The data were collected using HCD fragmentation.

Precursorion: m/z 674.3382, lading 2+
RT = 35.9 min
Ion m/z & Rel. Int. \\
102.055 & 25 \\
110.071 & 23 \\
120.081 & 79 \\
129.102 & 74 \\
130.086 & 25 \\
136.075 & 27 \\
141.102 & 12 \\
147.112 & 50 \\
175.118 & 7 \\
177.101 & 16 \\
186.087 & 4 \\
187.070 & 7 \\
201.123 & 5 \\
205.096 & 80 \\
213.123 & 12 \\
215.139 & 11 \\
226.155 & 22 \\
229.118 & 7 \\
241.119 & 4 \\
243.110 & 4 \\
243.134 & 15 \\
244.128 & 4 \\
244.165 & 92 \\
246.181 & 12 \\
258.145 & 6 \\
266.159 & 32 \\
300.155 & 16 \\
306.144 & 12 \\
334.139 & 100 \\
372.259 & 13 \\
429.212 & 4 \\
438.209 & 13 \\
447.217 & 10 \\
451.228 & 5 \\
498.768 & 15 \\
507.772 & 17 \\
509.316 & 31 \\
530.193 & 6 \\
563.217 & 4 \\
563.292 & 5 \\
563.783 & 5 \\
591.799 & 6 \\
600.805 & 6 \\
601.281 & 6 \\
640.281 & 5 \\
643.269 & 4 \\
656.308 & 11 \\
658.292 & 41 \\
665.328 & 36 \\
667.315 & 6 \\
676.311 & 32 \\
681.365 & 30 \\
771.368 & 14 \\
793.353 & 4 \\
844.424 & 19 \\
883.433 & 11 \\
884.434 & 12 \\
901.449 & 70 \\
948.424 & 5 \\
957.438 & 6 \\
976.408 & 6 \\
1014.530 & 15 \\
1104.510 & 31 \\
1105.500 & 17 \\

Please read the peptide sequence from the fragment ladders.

For precursor m/z 674.3382 and charge 2+: neutral mass 1346.662 Da.

y series from the C-terminal end, starting value H2O + H+ (19.018):
y1 147.112: +128.094 = K
y2 244.165: +97.053 = P
y3 372.259: +128.094 = K
y4 509.316: +137.057 = H
y6 681.365: +172.049 = tentatively D + G, order unknown
y7 844.424: +163.059 = Y
y8 901.449: +57.025 = G
y9 1014.530: +113.081 = L/I
From the final y ion to the whole peptide (MH+): 333.14 = tentatively F + W, order unknown

Series: b; read from: N-terminus; start: a proton (1.007):
b2 205.096: +204.089 = tentatively F + G, order unknown
b3 334.139: +129.043 = E
b4 447.217: +113.078 = L/I
b6 667.315: +220.098 = tentatively G + Y, order unknown
b(n) 976.408: +309.093 = an unresolved gap
b(n) 1104.510: +128.102 = K
MH+ - H2O - last b ion: 225.15 = tentatively K + P, order unknown

Combined: [204.089]ELGY[172.049]HKPK. These steps give only the mass of each gap. L = Leu or Ile.

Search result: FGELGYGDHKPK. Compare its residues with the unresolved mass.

204.089 = FG (calculated 204.090)
172.049 = GD (calculated 172.048)
Total: 1346.662 Da calculated, 1346.662 Da from the precursor.

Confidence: 99%
Annotation:
| m/z | ion |
|---|---|
| 102.055 | immonium E |
| 110.071 | immonium H |
| 120.081 | immonium F |
| 129.102 | y1-H2O |
| 130.086 | y1-NH3 |
| 136.075 | immonium Y |
| 147.112 | y1 |
| 177.101 | a2 |
| 187.070 | GE internal |
| 205.096 | b2 |
| 215.139 | EL-CO internal |
| 226.155 | y2-H2O |
| 243.134 | EL internal |
| 244.165 | y2 |
| 266.159 | HK internal |
| 300.155 | GEL internal |
| 306.144 | a3 |
| 334.139 | b3 |
| 372.259 | y3 |
| 429.212 | b4-H2O |
| 438.209 | GDHK internal |
| 447.217 | b4 |
| 451.228 | y8(2+) |
| 498.768 | y9-H2O(2+) |
| 507.772 | y9(2+) |
| 509.316 | y4 |
| 563.292 | y10-H2O(2+) |
| 563.783 | y10-NH3(2+) |
| 591.799 | y11-H2O(2+) |
| 600.805 | y11(2+) |
| 601.281 | b11(2+) |
| 665.328 | p-H2O(2+) |
| 667.315 | b6 |
| 681.365 | y6 |
| 844.424 | y7 |
| 883.433 | y8-H2O |
| 884.434 | y8-NH3 |
| 901.449 | y8 |
| 948.424 | a9 |
| 976.408 | b9 |
| 1014.530 | y9 |
| 1104.510 | b10 |